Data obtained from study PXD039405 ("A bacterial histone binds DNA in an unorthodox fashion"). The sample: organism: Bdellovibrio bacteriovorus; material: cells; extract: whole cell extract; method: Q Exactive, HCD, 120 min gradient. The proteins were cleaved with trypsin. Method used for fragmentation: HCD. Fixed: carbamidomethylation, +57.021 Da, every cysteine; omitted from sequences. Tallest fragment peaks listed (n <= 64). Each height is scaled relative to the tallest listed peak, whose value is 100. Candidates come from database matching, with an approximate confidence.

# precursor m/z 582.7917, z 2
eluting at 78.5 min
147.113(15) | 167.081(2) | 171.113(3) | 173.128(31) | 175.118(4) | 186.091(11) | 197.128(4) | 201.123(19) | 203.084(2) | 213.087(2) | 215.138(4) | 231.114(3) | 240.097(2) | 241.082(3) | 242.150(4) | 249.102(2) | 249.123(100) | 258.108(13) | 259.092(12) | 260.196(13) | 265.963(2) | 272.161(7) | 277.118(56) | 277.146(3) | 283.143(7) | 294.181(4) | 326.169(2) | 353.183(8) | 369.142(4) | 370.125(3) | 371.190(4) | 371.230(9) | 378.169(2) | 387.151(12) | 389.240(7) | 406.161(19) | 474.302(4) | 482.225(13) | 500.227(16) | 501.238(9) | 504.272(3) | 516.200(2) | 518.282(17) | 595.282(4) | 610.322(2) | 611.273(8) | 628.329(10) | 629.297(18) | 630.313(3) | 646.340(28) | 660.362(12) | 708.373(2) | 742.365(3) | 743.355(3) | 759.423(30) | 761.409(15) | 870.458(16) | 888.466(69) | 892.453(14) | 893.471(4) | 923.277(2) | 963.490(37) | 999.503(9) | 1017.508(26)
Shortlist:
1. FEEIQEEIK - near certain, 99%
Chemical formula: C52H81N11O19 | Calculated mass: 1163.5710 Da | Mass error: -1.9 ppm | Matched intensity: 66% | Cleavages seen: 8 of 8 | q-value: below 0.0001 | Source protein: Chaperone protein DnaK (dnaK, Q6MNF8) | Position in protein: 77-85 | Protein's organism: Bdellovibrio bacteriovorus
Assigned peaks: 147.113 y1 | 240.097 internal QE-H2O | 241.082 internal EE-H2O | 242.150 internal IQ | 249.123 a2 | 258.108 internal QE | 259.092 internal EE | 260.196 y2 | 277.118 b2 | 353.183 internal EIQ-H2O | 369.142 internal QEE-H2O | 371.190 internal EIQ | 371.230 y3-H2O | 378.169 a3 | 387.151 internal QEE | 389.240 y3 | 406.161 b3 | 501.238 b4-H2O | 518.282 y4 | 628.329 y5-H2O | 629.297 b5-H2O | 646.340 y5 | 759.423 y6 | 870.458 y7-H2O | 888.466 y7 | 999.503 y8-H2O | 1017.508 y8